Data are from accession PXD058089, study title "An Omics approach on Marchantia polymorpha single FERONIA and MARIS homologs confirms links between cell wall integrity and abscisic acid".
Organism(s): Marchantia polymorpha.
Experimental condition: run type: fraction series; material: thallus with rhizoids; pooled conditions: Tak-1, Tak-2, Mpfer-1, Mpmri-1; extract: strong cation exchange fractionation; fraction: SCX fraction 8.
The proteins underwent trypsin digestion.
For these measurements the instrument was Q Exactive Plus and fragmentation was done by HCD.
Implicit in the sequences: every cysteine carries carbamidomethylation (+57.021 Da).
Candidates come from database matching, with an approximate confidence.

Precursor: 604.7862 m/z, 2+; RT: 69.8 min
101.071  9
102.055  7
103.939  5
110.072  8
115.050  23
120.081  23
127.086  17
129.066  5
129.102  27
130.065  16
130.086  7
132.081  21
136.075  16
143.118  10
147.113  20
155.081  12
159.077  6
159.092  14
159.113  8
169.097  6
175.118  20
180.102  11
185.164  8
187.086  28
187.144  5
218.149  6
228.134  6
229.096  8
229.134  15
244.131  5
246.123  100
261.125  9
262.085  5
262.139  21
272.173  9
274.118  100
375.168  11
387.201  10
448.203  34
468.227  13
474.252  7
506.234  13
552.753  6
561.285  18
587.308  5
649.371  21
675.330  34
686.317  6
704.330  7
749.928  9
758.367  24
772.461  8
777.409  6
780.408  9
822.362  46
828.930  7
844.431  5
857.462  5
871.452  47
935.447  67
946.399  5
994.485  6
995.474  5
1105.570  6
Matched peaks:
y1 +K	147.113
y2 +D	262.139
y4 +GE	448.203
y5 +I	561.285
y6 +N	675.330
y7 +M[Oxidation]	822.362
y8 +L	935.447
y8++	468.227
b2 +SW	274.118
b3 +L	387.201
y1-H2O	129.102
y1-NH3	130.086
y2-H2O	244.131
y7-CH4SO	758.367
y8-CH4SO	871.452
y9-NH3++	552.753
a2	246.123
NI internal	228.134
LM[Oxidation] internal	261.125
M[Oxidation]N internal	262.085
LM[Oxidation]N internal	375.168
imm. E	102.055
imm. W	159.092
Best candidate: SWLM[Oxidation]NIGEDK
Match probability: 0.99
Modifications: oxidation on M4 | Elemental formula: C52H81N13O18S | Error: +2.9 ppm | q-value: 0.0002 | Organism: Marchantia polymorpha | Measured neutral mass: 1207.558 Da